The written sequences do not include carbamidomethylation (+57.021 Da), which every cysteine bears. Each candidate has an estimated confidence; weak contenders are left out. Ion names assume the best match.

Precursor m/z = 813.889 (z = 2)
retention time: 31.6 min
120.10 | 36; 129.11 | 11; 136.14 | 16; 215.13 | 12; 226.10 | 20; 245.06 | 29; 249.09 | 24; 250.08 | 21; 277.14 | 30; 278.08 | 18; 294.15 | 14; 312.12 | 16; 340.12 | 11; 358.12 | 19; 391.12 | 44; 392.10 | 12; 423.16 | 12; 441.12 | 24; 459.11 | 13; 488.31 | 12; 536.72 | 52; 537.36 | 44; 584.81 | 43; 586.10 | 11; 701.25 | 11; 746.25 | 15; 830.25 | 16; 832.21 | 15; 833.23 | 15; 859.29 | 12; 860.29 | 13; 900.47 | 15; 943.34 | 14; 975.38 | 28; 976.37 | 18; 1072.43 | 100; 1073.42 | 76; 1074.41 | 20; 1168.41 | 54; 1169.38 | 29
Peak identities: 294.15 (y2+), 423.16 (y3+), 701.25 (y5+), 830.25 (y6+), 943.34 (y7+), 536.72 (y8++), 1168.41 (y9+), 584.81 (y9++), 245.06 (b2+), 358.12 (b3+), 459.11 (b4+), 129.11 (y1-H2O+), 277.14 (y2-NH3+), 340.12 (b3-H2O+), 441.12 (b4-H2O+), 120.10 (F immonium), 1169.38 (y9+ M+1)
Matches:
  EDLTPQIEMFEFK 99%
Elemental formula: C74H111N15O24S
Calculated monoisotopic mass: 1625.7647 Da
Explained intensity: 42%
Cleavages seen: 9 of 12
Source protein: Integrator complex subunit 1 (IntS1, Q9W1C5)
Residues: 501-513
Neutral mass: 1625.763 Da

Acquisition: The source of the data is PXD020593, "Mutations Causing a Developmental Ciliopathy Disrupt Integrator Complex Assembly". Organisms in this study: Drosophila melanogaster and Homo sapiens. Sample details: strain: S2. The digest was prepared with trypsin. Instrument | Orbitrap Fusion. Expect fragment mass errors of up to 0.5 m/z.